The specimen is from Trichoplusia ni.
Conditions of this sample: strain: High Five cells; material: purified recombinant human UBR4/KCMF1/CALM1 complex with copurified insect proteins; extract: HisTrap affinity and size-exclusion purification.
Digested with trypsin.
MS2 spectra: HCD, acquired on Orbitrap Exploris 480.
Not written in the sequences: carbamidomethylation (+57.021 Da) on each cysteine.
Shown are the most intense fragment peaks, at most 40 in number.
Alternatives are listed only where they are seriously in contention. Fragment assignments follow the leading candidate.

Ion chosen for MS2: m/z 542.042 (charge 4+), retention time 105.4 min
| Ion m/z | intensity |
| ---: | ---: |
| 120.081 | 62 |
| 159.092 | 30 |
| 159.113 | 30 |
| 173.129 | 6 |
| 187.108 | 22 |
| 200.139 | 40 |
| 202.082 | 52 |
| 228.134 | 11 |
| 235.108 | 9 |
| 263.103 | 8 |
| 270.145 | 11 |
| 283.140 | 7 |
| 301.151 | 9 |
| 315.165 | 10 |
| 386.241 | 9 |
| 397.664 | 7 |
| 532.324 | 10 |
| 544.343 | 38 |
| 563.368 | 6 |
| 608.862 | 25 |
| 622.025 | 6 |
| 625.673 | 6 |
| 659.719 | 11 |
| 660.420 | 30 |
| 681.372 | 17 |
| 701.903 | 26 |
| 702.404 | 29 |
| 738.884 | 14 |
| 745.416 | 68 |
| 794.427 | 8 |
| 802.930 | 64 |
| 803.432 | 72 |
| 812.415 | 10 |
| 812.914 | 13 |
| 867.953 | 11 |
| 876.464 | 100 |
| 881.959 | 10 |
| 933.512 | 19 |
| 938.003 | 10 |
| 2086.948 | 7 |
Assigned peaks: y4 at 563.368 | y5 +P at 660.420 | y9++ at 544.343 | y10++ +E at 608.862 | y11++ +W at 701.903 | y12++ +S at 745.416 | y13++ +D at 802.930 | y14++ +F at 876.464 | b2 +VS at 187.108 | b3 +N at 301.151 | y3-NH3++ at 200.139 | y14-NH3++ at 867.953 | b3-H2O at 283.140 | a2 at 159.113 | SN internal at 202.082 | NI internal at 228.134 | FD-CO internal at 235.108 | FD internal at 263.103 | SNI internal at 315.165 | F immonium at 120.081 | W immonium at 159.092 | y11++ iso1 at 702.404 | y13++ iso1 at 803.432
Plausible peptides:
1) VSNIFDSWEGRLTPFLRK (0.99)
Mods: none
Calculated mass: 2164.1429 Da
Share of listed intensity explained: 81%
Backbone bonds with an ion: 10 of 17
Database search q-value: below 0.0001
Source protein: Anaphase-promoting complex subunit 1 (LOC113503926, A0A7E5WM81)
Protein's organism: Trichoplusia ni
Neutral mass: 2164.139 Da